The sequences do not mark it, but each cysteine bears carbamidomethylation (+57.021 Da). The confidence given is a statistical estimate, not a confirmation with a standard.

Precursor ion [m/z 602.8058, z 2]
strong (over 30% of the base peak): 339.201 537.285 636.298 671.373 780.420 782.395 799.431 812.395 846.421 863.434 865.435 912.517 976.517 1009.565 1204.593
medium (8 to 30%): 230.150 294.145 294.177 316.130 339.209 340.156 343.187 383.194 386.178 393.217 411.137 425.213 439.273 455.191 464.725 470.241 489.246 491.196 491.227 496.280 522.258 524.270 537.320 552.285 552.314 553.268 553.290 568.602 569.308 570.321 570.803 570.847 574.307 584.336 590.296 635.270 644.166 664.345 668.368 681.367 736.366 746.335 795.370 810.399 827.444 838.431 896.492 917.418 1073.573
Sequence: MPLQVNEVM(ox)K (almost certain)
Modifications: oxidation on M9 | Theoretical neutral mass: 1203.5992 Da | Mass error: -1.8 ppm | Cleavages seen: 8 of 9 | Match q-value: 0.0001 | Measured neutral mass: 1203.597 Da | Order taken from the database: M9-K10
Annotation: 230.150 is y2-CH4SO | 294.145 is y2 | 339.201 is int. PLQ | 393.217 is y3 | 470.241 is b4 | 522.258 is y4 | 537.285 is y9^2+ | 552.285 is b5-NH3 | 552.314 is int. PLQVN | 569.308 is b5 | 570.803 is precursor-CH4SO^2+ | 636.298 is y5 | 671.373 is y6-CH4SO | 795.370 is b7-NH3 | 799.431 is y7-CH4SO | 812.395 is b7 | 863.434 is y7 | 912.517 is y8-CH4SO | 976.517 is y8 | 1009.565 is y9-CH4SO | 1073.573 is y9

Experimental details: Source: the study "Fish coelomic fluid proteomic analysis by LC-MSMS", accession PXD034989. Proteins were cut into peptides with trypsin. Measured on timsTOF Pro.